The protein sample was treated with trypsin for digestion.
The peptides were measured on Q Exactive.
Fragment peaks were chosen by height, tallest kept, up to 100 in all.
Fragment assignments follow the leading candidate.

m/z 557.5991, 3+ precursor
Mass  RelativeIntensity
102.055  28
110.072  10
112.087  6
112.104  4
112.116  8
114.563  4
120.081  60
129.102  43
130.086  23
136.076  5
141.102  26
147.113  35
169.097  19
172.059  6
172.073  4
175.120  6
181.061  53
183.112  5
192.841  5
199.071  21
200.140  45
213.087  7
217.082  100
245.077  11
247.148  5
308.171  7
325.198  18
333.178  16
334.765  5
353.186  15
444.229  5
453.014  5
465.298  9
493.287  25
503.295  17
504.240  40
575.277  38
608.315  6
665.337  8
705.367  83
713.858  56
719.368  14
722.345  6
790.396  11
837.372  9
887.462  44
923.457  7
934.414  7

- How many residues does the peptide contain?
  The peptide is 16 residues long.

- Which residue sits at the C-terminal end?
  Lysine (K)

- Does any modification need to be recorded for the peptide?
  Modifications to report: none.

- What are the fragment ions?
  102.055 imm E; 112.087 imm R-NH3; 120.081 imm F; 129.102 y1-H2O; 130.086 y1-NH3; 141.102 internal-PA-CO; 147.113 y1; 169.097 internal-PA; 172.073 internal-GN; 213.087 internal-PD; 217.082 a2; 245.077 b2; 325.198 internal-PAR; 333.178 y3; 493.287 internal-PARPA; 504.240 y5; 575.277 y6; 665.337 y13++; 713.858 y14++; 722.345 y7; 837.372 y8; 934.414 y9

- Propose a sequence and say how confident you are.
  DEPARPAPDFAGNGEK, very high, 99%